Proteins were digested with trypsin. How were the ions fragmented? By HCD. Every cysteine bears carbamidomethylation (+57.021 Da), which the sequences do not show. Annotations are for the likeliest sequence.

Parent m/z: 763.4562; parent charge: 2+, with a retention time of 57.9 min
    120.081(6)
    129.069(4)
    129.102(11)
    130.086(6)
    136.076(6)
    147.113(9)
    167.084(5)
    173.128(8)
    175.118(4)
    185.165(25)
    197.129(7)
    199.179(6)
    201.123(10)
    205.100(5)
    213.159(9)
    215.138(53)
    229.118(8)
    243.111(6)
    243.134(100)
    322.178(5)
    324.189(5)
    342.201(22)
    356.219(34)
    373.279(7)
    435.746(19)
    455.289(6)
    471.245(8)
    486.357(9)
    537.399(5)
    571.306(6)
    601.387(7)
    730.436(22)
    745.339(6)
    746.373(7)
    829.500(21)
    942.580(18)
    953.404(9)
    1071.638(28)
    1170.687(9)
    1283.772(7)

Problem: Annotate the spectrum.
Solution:
m/z 129.102: y1-H2O
m/z 130.086: y1-NH3
m/z 147.113: y1
m/z 185.165: internal LV-CO
m/z 201.123: internal VE-CO
m/z 213.159: internal LV
m/z 215.138: a2
m/z 229.118: internal VE
m/z 243.134: b2
m/z 324.189: internal ELV-H2O
m/z 342.201: internal ELV
m/z 356.219: b3
m/z 373.279: y3
m/z 455.289: b4
m/z 471.245: internal ELVE
m/z 486.357: y4
m/z 601.387: y5
m/z 730.436: y6
m/z 829.500: y7
m/z 942.580: y8
m/z 1071.638: y9
m/z 1170.687: y10
m/z 1283.772: y11

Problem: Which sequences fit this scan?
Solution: LELVELVEDLLLK
P(correct): 99%

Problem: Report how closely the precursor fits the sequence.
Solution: The expected m/z is 763.4580, making the error -2.4 ppm.

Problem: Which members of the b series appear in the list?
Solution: b2, b3 and b4.

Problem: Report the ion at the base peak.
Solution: At m/z 243.134 the ion is b2, which denotes the first 2 residues (LE), charge 1+.